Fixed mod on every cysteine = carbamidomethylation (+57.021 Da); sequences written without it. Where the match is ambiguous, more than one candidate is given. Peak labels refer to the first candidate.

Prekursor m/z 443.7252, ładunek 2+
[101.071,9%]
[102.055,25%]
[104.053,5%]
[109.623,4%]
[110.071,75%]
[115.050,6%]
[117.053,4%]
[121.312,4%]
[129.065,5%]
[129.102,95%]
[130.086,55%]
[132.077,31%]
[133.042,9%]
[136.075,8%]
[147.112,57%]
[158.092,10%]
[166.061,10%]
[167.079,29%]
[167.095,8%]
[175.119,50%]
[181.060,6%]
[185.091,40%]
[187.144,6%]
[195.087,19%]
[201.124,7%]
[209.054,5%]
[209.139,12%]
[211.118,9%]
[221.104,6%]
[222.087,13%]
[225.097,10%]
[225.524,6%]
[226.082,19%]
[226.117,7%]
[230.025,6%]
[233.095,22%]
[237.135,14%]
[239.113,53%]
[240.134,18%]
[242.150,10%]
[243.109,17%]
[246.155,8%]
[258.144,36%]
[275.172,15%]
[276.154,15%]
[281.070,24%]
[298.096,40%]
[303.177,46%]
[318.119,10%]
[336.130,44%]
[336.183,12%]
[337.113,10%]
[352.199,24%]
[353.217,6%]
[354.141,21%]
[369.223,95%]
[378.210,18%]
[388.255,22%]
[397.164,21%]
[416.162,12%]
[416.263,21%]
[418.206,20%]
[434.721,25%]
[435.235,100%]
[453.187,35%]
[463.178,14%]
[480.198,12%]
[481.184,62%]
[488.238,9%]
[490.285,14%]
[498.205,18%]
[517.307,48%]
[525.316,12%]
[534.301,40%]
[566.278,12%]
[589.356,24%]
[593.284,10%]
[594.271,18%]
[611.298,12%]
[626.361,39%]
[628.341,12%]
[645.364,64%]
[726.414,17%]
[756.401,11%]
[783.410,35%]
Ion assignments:
y1 +K	147.112
y2 +E	276.154
y4 +TI	490.285
y5 +V	589.356
y6 +H	726.414
b2 +CH	298.096
b3 +V	397.164
b4 +T	498.205
b5 +I	611.298
y1-H2O	129.102
y1-NH3	130.086
y2-H2O	258.144
y4-NH3^2+	237.135
b4-H2O	480.198
b5-H2O	593.284
a1	133.042
prec-H2O^2+	434.721
immonium E	102.055
immonium H	110.071
Interpretation: CHVTIEK (confident, 99%)
Modifications: only the fixed ones | Chemical formula: C37H63N11O12S | Calculated monoisotopic mass: 885.4378 Da | Precursor error: -2.2 ppm | Matched intensity: 29% | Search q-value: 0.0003 | Precursor neutral mass: 885.436 Da | Order taken from the database: none

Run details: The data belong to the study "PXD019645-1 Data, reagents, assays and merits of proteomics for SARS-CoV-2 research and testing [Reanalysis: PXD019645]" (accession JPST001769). The enzyme used for digestion was trypsin. MS/MS acquired on Orbitrap Fusion Lumos.